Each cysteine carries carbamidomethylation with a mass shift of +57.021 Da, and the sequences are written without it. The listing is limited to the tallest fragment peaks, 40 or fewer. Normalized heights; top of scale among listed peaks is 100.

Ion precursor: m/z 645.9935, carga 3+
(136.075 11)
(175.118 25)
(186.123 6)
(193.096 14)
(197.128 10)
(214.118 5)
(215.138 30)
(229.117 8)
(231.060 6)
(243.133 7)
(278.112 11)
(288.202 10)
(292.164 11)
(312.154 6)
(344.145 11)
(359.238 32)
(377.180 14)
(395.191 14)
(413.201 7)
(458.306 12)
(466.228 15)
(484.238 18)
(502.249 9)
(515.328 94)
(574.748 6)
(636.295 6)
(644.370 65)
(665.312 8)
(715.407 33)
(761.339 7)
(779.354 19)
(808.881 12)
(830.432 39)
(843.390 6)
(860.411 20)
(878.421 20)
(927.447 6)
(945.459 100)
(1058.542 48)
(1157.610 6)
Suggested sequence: EISTAYNVLDDEAGVALR - probable
Mods: none
Chemical formula: C83H134N22O31
Calculated monoisotopic mass: 1934.9585 Da
Peak labels:
175.118: y1+
288.202: y2+
359.238: y3+
458.306: y4+
515.328: y5+
715.407: y7+
830.432: y8+
945.459: y9+
1058.542: y10+
1157.610: y11+
243.133: b2+
502.249: b5+
665.312: b6+
779.354: b7+
878.421: b8+
927.447: y9-H2O+
312.154: b3-H2O+
413.201: b4-H2O+
484.238: b5-H2O+
761.339: b7-H2O+
860.411: b8-H2O+
215.138: a2+
186.123: int(NV-CO)
214.118: int(NV)
229.117: int(LD)
231.060: int(DD)
278.112: int(YN)
344.145: int(LDD)
377.180: int(YNV)
136.075: Y immonium

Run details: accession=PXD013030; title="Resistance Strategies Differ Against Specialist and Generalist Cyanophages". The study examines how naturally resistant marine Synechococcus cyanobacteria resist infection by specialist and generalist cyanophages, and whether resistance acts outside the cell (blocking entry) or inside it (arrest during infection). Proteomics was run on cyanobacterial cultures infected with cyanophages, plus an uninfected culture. Sample details: organism: Synechococcus; treatment: cyanophage infection. Digestion enzyme: trypsin. Instrument and fragmentation method: Q Exactive, HCD.